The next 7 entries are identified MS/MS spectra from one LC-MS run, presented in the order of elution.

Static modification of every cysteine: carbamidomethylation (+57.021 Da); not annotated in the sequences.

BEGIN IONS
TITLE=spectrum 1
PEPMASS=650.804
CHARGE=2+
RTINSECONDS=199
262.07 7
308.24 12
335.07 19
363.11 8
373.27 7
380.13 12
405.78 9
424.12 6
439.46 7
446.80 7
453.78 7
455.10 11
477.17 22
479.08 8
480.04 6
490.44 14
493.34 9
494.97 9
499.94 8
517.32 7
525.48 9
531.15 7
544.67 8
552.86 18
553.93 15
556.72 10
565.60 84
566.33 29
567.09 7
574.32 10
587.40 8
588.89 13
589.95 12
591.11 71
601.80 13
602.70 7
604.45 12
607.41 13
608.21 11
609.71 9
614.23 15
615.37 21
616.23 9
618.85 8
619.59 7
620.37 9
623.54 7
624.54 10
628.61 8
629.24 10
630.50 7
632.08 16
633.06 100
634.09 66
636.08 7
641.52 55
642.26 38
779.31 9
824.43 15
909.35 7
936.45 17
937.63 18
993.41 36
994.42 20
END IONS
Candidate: VAHGGTWDQSSR (0.90)
Share of listed intensity explained: 26% | Bond coverage: 5 of 11 | Protein's organism: Rattus norvegicus | Neutral mass: 1299.593 Da
Interpreted peaks: y2+ 262.07; b3+ 308.24; y4+ 477.17; y10++ 565.60; y5-H2O+ 574.32; parent-H2O++ 641.52; b8+ 824.43; y8+ 936.45; y9+ 993.41; y9+ isotope 994.42

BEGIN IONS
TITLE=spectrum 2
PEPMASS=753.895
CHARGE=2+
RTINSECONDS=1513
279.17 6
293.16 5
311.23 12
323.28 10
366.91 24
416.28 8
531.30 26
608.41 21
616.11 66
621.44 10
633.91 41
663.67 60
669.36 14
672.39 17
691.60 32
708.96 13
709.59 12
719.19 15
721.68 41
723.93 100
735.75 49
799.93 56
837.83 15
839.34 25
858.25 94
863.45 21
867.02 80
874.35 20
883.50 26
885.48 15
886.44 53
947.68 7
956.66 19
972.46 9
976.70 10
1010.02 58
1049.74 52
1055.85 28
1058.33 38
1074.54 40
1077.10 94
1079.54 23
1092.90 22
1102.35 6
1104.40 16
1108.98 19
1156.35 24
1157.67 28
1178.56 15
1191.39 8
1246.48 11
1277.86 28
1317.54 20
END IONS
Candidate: TKEVYELLDSPGR (0.90)
Share of listed intensity explained: 15% | Bond coverage: 7 of 12 | Protein's organism: Rattus norvegicus | Neutral mass: 1505.775 Da
Interpreted peaks: y3-H2O+ 311.23; y4+ 416.28; y5+ 531.30; b5+ 621.44; b7+ 863.45; y8+ 886.44; b8+ 976.70; y9+ 1049.74; b10+ 1178.56; y11+ 1277.86

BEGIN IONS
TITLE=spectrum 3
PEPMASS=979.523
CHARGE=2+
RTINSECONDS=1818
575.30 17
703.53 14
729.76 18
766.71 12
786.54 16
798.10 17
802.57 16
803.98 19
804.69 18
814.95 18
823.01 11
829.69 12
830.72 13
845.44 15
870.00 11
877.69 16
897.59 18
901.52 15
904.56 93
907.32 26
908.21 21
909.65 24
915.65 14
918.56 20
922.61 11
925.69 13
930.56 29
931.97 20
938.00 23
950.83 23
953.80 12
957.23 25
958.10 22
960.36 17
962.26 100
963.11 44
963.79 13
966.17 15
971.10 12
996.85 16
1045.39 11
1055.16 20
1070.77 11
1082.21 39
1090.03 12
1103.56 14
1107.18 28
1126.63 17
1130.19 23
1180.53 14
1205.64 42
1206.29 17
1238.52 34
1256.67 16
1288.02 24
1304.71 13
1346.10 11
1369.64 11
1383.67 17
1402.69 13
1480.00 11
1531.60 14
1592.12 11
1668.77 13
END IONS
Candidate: NSLLNEDLEKVKNWQK (0.90)
Share of listed intensity explained: 9% | Bond coverage: 6 of 15 | Protein's organism: Rattus norvegicus | Neutral mass: 1957.031 Da
Interpreted peaks: y4+ 575.30; y5+ 703.53; b7+ 786.54; y6+ 802.57; y15++ 922.61; y7+ 930.56; b12+ 1383.67

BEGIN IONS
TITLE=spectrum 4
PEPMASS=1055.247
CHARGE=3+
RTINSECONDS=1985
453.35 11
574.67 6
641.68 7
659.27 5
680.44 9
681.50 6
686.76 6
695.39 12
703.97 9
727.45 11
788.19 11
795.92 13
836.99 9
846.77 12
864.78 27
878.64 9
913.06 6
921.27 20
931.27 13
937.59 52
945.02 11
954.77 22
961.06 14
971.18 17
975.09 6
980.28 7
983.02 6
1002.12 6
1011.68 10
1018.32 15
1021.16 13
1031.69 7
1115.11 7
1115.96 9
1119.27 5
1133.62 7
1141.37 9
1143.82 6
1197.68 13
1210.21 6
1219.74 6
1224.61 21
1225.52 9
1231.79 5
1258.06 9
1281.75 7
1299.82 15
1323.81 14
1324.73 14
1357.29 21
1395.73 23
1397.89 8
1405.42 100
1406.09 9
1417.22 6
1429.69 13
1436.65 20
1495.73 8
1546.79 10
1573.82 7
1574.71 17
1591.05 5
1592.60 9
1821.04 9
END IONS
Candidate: INKPIHTIILNPHVHLVGDDAACIAYIR (0.90)
Share of listed intensity explained: 37% | Bond coverage: 12 of 27 | Protein's organism: Rattus norvegicus | Neutral mass: 3162.719 Da
Interpreted peaks: b4+ 453.35; b14++ 795.92; y15++ 836.99; b15++ 864.78; b16++ 921.27; y8+ 937.59; y17-H2O++ 945.02; y18-H2O++ 1002.12; y20-H2O++ 1115.11; b10+ 1143.82; y11+ 1224.61; y11+ isotope 1225.52; b11+ 1258.06; y23++ 1299.82; y12+ 1323.81; y12+ isotope 1324.73; b25++ 1357.29; y13+ 1436.65; b27++ 1495.73; y14+ 1573.82; b14+ 1591.05

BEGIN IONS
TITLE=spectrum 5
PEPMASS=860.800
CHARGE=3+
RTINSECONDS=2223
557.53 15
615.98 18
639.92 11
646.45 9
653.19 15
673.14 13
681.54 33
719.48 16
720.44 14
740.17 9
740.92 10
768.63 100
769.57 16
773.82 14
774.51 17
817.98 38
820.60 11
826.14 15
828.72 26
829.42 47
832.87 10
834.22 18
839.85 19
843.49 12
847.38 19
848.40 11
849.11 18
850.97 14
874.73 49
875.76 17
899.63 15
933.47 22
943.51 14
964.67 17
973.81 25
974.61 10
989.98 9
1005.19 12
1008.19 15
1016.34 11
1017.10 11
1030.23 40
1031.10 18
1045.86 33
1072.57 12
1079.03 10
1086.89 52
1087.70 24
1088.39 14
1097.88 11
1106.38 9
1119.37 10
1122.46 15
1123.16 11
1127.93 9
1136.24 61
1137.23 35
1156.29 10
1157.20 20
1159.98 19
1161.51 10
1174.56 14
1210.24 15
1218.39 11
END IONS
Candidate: IRASNTGAGDRFSSDVLPTLLVYK (0.90)
Share of listed intensity explained: 34% | Bond coverage: 9 of 23 | Protein's organism: Rattus norvegicus | Neutral mass: 2579.378 Da
Interpreted peaks: b15++ 768.63; b16++ 817.98; b17++ 874.73; b10+ 943.51; b19++ 973.81; b20++ 1030.23; y9+ 1045.86; b21++ 1086.89; b22++ 1136.24; y22++ 1156.29

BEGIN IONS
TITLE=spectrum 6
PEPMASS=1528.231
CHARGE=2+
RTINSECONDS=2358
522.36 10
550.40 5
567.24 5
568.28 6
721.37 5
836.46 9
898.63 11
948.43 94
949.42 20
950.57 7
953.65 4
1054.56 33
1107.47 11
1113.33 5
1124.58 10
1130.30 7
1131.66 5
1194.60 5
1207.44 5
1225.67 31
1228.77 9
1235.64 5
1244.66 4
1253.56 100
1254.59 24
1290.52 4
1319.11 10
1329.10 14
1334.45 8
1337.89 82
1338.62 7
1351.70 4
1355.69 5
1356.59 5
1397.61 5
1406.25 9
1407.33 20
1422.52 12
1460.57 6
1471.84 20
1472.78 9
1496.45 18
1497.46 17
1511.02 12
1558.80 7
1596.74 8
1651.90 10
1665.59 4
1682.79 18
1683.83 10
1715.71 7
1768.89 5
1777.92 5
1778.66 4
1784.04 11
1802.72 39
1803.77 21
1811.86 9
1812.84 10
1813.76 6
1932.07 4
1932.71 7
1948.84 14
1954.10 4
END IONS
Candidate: LMHPQPEDPAKESVQDENLVFEEFAR (0.90)
Share of listed intensity explained: 65% | Bond coverage: 11 of 25 | Protein's organism: Rattus norvegicus | Neutral mass: 3054.447 Da
Interpreted peaks: y4+ 522.36; b8+ 948.43; b8+ isotope 949.42; y18++ 1054.56; y9-NH3+ 1107.47; y9+ 1124.58; y10-H2O+ 1235.64; b11+ 1244.66; y10+ 1253.56; y10+ isotope 1254.59; y23++ 1337.89; y11-NH3+ 1351.70; b12-H2O+ 1355.69; b12-NH3+ 1356.59; y24++ 1406.25; b13+ 1460.57; y25++ 1471.84; y12+ 1496.45; y12+ isotope 1497.46; y14+ 1682.79; y14+ isotope 1683.83; b16+ 1802.72; b16+ isotope 1803.77; y15+ 1811.86; y15+ isotope 1812.84; b17+ 1932.07

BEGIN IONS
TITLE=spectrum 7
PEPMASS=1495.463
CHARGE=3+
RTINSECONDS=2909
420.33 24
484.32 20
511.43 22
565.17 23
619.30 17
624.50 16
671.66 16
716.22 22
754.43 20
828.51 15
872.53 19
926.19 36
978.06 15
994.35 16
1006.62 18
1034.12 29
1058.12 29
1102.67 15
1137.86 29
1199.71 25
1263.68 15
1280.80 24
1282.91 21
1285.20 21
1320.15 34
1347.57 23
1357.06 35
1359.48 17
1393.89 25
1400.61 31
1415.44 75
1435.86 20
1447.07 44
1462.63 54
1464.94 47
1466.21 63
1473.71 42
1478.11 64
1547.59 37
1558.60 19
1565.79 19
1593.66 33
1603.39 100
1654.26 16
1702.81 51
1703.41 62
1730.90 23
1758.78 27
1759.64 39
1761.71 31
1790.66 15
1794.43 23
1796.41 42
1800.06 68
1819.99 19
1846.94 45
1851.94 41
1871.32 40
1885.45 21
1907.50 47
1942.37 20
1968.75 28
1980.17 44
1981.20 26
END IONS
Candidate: IKVSVEQIANVVLYSSDYYVKPVASEETQEKVQPNSTLTK (0.90)
Share of listed intensity explained: 20% | Bond coverage: 10 of 39 | Neutral mass: 4483.367 Da
Interpreted peaks: b12-NH3+ 1263.68; b12+ 1280.80; y23++ or y35+++ 1320.15; b13+ 1393.89; y38+++ 1415.44; b39+++ 1447.07; y26++ 1464.94; y13+ 1473.71; b16+ 1730.90; y31++ 1758.78; y32++ 1794.43; b35++ 1968.75

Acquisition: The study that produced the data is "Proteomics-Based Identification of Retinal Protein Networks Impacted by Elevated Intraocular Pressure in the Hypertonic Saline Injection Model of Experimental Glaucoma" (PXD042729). organism=Rattus norvegicus. Recorded for this sample: strain: Brown Norway; material: retina. Proteins were proteolysed with trypsin. Mass spectrometer used: LTQ Orbitrap Velos. Fragment m/z values are accurate only to about 0.5.